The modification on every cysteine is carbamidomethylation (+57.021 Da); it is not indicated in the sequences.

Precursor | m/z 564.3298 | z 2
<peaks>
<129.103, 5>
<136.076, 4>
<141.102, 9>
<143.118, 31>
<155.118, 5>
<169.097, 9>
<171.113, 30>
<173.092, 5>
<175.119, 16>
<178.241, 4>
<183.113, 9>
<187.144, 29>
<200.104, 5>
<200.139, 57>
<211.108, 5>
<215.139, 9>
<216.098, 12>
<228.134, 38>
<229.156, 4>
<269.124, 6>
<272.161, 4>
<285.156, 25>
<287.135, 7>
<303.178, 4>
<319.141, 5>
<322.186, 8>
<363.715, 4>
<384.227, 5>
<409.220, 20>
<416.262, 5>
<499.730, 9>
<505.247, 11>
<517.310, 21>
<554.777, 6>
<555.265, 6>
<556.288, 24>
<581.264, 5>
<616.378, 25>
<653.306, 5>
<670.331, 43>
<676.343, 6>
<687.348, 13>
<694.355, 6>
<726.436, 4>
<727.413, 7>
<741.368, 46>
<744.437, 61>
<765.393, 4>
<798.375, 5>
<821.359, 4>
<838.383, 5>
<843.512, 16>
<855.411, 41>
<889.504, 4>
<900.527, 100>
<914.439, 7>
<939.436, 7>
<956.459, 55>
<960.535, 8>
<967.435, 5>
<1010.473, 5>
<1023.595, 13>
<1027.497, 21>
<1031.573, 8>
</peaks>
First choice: NLGVQVTIQR (confidence 0.99)
Mods: none
Calculated mass: 1126.6459 Da
Mass error: -0.7 ppm
Share of listed intensity explained: 40%
Bonds covered: 8 of 9
From protein: UPF0237 protein Moth_1378 (Moth_1378, Q2RIP8)
Species: Moorella thermoacetica
Precursor neutral mass: 1126.645 Da
Assignments: y1 = 175.12, a2 = 200.14, b2-NH3 = 211.11, b2 = 228.13, b3 = 285.16, y2 = 303.18, y6-H2O²⁺ = 363.72, b4 = 384.23, y3 = 416.26, y4 = 517.31, y5 = 616.38, y6-NH3 = 727.41, y6 = 744.44, y7 = 843.51, y8 = 900.53
Likely also present: VATNANFSFR [z=2] - b2 = 171.11, b3 = 272.16, y2 = 322.19, y3 = 409.22, y4 = 556.29, y5 = 670.33, y6 = 741.37, y7 = 855.41, y8 = 956.46, y9 = 1027.50

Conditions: The sample was obtained from Moorella thermoacetica ATCC 39073. The sample: strain: ATCC 39073. Protease: trypsin. The instrument was Orbitrap Fusion Lumos, and the fragmentation method was HCD.